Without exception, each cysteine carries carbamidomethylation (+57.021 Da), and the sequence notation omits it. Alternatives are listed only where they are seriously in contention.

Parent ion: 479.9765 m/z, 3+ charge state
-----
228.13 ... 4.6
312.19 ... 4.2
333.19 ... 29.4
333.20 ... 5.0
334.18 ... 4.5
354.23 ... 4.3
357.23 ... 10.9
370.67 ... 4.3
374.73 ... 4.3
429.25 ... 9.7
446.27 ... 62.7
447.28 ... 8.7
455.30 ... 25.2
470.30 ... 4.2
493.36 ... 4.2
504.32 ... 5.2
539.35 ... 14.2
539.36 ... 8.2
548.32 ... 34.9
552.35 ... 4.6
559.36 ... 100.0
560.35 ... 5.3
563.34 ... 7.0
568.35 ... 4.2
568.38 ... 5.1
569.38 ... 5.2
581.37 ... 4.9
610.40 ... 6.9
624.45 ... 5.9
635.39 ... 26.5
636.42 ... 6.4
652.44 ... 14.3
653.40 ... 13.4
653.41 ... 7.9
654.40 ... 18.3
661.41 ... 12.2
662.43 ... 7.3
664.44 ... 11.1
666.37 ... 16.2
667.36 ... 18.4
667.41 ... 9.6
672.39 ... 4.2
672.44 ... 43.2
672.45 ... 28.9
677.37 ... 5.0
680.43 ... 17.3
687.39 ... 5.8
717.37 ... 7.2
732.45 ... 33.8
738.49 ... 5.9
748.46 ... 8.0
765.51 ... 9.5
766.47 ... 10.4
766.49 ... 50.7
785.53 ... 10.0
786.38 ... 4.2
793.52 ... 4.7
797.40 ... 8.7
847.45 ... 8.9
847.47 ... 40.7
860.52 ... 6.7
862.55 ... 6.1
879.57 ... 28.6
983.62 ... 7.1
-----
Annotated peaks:
  333.19 y3
  446.27 y4
  559.36 y5
  672.44 y6
  785.53 y7
  983.62 y9
  228.13 b2
  455.30 b4
  552.35 b5
  653.40 b6
  766.49 b7
  879.57 b8
  429.25 y4-NH3
  635.39 b6-H2O
  748.46 b7-H2O
  862.55 b8-NH3
  738.49 a7
  312.19 int PTL
What it could be:
* NIKVPTLLIIGTR - near certain
Mods: none; Theoretical neutral mass: 1436.9079 Da; Error: -0.1 ppm; Explained intensity: 48%; Cleavages seen: 8 of 12; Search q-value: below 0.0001; Neutral mass: 1436.908 Da

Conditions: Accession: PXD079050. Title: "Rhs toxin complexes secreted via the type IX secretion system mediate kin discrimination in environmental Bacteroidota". Species of origin: Chryseobacterium nematophagum. Sample details: material: culture supernatant (secreted proteins); time: overnight culture; extract: TCA precipitation. Protease: trypsin. What were the spectra measured on? timsTOF HT.